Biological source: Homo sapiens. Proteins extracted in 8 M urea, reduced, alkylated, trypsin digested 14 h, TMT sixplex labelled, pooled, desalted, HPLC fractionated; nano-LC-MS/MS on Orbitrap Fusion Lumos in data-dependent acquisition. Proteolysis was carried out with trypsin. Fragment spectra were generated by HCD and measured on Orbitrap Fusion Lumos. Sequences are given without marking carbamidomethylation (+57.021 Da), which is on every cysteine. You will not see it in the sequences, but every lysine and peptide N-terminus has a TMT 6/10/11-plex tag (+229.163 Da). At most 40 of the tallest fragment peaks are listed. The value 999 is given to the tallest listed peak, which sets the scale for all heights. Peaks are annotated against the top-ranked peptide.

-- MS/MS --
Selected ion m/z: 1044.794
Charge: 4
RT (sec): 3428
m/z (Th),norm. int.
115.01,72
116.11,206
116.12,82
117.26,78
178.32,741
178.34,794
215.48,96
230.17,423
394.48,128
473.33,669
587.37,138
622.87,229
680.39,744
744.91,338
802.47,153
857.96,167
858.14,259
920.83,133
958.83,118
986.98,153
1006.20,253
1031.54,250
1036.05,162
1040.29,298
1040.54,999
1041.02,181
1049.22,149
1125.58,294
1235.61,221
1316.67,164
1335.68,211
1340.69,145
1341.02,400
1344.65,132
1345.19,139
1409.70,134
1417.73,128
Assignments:
230.17,intact tag
473.33,y2
587.37,y3
622.87,b9++
680.39,b10++
744.91,b11++
802.47,y5
857.96,b13++
986.98,b15++
1006.20,b23+++
1031.54,y8
1040.29,prec-H2O++++
1040.54,prec-NH3++++
1049.22,b24+++
1125.58,b27+++
1335.68,y21-H2O++
1344.65,y21++
1417.73,y12
Ranking:
* GSLGSQGAKDEPEEELQKGMGTVEGGDQSNPK (high, 90%)
Modifications: only the fixed ones; Elemental formula: C164[13C]16H295N43[15N]4O63S; Bonds covered: 11 of 31; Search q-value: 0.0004; From protein: Treacle protein (TCOF1, Q13428); Residues: 1406-1437; Measured neutral mass: 4175.147 Da; Order not shown by the fragments: G1-K9, P12-E13, L16-M20, G21-V23, G25-D27, Q28-S29, P31-K32